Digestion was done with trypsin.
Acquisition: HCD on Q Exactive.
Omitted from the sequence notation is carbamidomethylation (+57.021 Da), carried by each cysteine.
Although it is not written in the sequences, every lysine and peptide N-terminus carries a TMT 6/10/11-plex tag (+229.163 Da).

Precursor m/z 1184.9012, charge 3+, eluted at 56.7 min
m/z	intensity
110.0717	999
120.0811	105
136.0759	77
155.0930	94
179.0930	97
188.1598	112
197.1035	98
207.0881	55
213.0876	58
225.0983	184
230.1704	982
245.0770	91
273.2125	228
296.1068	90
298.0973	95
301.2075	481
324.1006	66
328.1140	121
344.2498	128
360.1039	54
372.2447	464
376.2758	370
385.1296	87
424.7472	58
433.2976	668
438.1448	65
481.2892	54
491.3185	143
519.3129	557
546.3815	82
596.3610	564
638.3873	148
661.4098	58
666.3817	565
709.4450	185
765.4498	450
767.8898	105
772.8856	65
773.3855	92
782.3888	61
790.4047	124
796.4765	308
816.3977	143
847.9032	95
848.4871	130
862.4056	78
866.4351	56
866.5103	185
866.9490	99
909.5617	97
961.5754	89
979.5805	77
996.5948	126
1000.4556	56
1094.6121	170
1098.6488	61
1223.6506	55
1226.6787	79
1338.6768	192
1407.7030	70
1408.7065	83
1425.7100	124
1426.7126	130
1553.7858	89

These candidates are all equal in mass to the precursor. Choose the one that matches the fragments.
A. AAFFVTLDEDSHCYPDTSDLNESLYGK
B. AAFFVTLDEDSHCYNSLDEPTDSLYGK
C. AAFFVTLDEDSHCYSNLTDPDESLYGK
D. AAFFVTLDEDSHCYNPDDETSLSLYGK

Result: D, AAFFVTLDEDSHCYNPDDETSLSLYGK. Number of matched b and y ions: 16 for A, 18 for B, 16 for C and 20 for D.

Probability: 99%
Identified fragments: 376.2758 is y(1) +K; 433.2976 is y(2) +G; 596.3610 is y(3) +Y; 709.4450 is y(4) +L; 796.4765 is y(5) +S; 909.5617 is y(6) +L; 996.5948 is y(7) +S; 1226.6787 is y(9) +ET; 1553.7858 is y(12) +PDD; 301.2075 is b(1) +A; 372.2447 is b(2) +A; 519.3129 is b(3) +F; 666.3817 is b(4) +F; 765.4498 is b(5) +V; 979.5805 is b(7) +TL; 1094.6121 is b(8) +D; 1223.6506 is b(9) +E; 1338.6768 is b(10) +D; 1425.7100 is b(11) +S; 1000.4556 is b(15)++; 848.4871 is b(6)-H2O; 961.5754 is b(7)-H2O; 1407.7030 is b(11)-H2O; 772.8856 is b(12)-H2O++; 273.2125 is a(1); 344.2498 is a(2); 491.3185 is a(3); 638.3873 is a(4); 197.1035 is internal-SH-CO; 207.0881 is internal-SH-H2O; 213.0876 is internal-PD; 225.0983 is internal-SH; 245.0770 is internal-DE; 296.1068 is internal-CY-CO; 298.0973 is internal-HC; 324.1006 is internal-CY; 328.1140 is internal-PDD; 360.1039 is internal-DED; 385.1296 is internal-SHC; 438.1448 is internal-CYN; 110.0717 is Imm-H; 120.0811 is Imm-F; 136.0759 is Imm-Y; 230.1704 is intact tag; 773.3855 is b(12)-H2O++ iso1; 1408.7065 is b(11)-H2O iso1; 1426.7126 is b(11) iso1